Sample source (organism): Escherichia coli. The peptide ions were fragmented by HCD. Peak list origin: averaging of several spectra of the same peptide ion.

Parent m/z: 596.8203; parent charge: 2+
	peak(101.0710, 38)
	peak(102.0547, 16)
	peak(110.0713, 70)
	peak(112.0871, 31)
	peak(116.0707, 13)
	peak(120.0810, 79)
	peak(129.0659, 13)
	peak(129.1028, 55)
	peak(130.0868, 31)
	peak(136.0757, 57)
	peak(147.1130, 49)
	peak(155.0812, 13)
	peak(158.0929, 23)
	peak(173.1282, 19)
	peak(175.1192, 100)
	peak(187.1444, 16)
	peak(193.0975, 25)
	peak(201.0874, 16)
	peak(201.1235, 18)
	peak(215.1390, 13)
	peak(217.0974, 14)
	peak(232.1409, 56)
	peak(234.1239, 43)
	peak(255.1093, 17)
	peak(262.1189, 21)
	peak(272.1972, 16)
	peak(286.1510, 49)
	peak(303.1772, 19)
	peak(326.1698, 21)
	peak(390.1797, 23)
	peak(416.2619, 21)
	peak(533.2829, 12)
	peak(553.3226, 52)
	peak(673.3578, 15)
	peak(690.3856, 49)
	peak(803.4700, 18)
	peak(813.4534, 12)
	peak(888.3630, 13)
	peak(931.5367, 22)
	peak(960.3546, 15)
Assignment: NFQIHHLQR (0.99)
PTMs: none | Elemental formula: C53H81N19O13 | Monoisotopic mass: 1191.6261 Da | Matched intensity: 56% | Source protein: Methylglyoxal reductase DkgA (dkgA, Q46857) | Organism: Escherichia coli
Peaks accounted for:
Imm-Q 101.0710
Imm-H 110.0713
Imm-R-NH3 112.0871
Imm-F 120.0810
y1-NH3 158.0929
y1 175.1192
a2 234.1239
b2 262.1189
y2-NH3 286.1510
y2 303.1772
b3 390.1797
y3 416.2619
y4 553.3226
y5-NH3 673.3578
y5 690.3856
y6 803.4700
y7 931.5367